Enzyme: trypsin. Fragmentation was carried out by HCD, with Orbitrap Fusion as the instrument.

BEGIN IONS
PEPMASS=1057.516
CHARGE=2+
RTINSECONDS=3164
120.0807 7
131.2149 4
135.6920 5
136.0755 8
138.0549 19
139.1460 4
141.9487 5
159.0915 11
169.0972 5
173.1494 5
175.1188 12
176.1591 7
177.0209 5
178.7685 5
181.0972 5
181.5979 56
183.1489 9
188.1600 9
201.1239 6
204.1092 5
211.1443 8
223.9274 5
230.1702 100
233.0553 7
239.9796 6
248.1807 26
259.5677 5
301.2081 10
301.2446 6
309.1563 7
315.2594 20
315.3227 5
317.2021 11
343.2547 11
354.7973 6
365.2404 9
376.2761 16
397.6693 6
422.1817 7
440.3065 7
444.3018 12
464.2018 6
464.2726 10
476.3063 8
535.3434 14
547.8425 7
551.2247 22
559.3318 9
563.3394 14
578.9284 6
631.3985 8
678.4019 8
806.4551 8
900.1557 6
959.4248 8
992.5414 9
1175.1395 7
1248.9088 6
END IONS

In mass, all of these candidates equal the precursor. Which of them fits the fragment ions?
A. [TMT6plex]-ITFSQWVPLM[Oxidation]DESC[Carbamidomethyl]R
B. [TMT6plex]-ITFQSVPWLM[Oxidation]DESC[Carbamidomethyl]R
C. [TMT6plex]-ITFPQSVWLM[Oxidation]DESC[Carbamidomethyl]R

Answer A: [TMT6plex]-ITFSQWVPLM[Oxidation]DESC[Carbamidomethyl]R. Totals of matched b and y ions: 8 for A, 6 for B and 5 for C.

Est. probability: 99%
Assigned peaks: 175.1188 -> y1 +R; 422.1817 -> y3 +SC[Carbamidomethyl]; 551.2247 -> y4 +E; 343.2547 -> b1 +[TMT6plex]-I; 444.3018 -> b2 +T; 678.4019 -> b4 +FS; 806.4551 -> b5 +Q; 992.5414 -> b6 +W; 959.4248 -> y8-CH4SO; 315.2594 -> a1; 120.0807 -> imm. F; 159.0915 -> imm. W; 230.1702 -> cleaved tag